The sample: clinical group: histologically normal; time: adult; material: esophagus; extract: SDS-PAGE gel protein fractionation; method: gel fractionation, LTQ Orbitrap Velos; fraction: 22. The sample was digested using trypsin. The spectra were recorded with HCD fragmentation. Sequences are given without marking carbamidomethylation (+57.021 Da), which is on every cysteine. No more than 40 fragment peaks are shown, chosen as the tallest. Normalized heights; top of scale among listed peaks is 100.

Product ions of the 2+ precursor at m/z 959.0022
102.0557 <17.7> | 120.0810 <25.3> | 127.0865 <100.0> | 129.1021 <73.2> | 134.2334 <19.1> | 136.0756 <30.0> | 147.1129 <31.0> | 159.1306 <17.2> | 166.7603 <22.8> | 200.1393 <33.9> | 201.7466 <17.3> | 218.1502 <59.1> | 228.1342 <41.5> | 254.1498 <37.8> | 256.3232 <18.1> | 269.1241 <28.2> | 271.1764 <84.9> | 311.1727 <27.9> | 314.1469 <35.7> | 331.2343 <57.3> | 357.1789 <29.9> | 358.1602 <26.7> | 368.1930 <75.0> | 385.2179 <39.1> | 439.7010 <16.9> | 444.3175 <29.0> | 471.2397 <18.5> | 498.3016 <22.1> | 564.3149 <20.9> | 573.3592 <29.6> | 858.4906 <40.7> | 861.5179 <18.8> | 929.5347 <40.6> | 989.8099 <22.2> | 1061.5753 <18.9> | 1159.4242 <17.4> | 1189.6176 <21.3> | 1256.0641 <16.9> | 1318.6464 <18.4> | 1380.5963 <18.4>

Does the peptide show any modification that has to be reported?
Yes. The peptide carries the following: carbamylation on the N-terminus.

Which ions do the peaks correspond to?
ion	m/z
E immonium	102.0557
y1-H2O	129.1021
y1	147.1129
y2-H2O	200.1393
y2	218.1502
int NL	228.1342
b2-NH3	254.1498
b2	271.1764
y3	331.2343
int AGLD	357.1789
int LDE	358.1602
b3-NH3	368.1930
b3	385.2179
y4	444.3175
b4	498.3016
y5	573.3592
y8	858.4906
y9	929.5347
y11	1189.6176
y12	1318.6464

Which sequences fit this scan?
(+43.01)-VKNLTEEMAGLDEIIAK (prob. 99%)

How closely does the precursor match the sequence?
That is an error of -1.4 ppm, since the calculated m/z is 959.0035.

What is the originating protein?
Myosin-6 (MYH6, P13533), residues 977 to 993; the same sequence is also encoded elsewhere (other genes: 1).